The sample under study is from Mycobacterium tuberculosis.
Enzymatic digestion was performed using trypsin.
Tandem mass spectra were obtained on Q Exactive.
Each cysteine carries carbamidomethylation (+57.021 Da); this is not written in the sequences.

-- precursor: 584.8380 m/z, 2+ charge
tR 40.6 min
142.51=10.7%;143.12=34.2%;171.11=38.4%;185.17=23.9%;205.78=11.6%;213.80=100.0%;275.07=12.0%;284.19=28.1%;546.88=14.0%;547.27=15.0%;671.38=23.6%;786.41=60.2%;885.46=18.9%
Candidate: AVLVDITPQGR
ID confidence: high, 90%
Runners-up: -
Elemental formula: C51H89N15O16
Calculated monoisotopic mass: 1167.6612 Da
Backbone bonds with an ion: 4 of 10
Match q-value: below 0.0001
Measured neutral mass: 1167.661 Da
Peak assignments: 143.12 a2; 171.11 b2; 284.19 b3; 671.38 y6; 786.41 y7